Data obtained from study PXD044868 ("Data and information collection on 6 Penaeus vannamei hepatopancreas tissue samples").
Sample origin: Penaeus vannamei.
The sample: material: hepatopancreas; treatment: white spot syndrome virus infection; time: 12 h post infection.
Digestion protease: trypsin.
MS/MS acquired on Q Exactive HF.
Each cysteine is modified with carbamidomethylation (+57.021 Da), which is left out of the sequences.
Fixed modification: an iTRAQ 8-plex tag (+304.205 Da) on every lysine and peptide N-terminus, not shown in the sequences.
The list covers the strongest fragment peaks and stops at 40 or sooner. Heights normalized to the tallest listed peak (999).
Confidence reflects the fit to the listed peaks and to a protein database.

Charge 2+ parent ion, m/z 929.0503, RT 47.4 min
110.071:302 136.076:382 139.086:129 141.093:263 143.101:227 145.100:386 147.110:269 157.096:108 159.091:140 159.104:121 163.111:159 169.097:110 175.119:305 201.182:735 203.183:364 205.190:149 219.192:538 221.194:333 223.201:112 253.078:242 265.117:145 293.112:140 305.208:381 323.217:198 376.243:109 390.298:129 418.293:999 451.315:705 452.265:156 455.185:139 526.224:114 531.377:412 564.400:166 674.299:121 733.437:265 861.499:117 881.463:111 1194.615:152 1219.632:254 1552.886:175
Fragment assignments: y1 +K at 451.315, y2 +I at 564.400, b1 +L at 418.293, b2 +I at 531.377, b4 +SD at 733.437, b5 +Q at 861.499, b8 +FGE at 1194.615, a1 at 390.298, cleaved tag at 305.208
Suggested sequence: LISDQFGEVIK
Confidence: near certain
Modifications: only the fixed ones
Calculated mass: 1856.0869 Da
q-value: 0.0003
From protein: Acyl-coenzyme A oxidase (C7M84_015234, A0A423UBG8)
Protein's organism: Penaeus vannamei
Residues the ladder does not order: S3-D4, F6-E8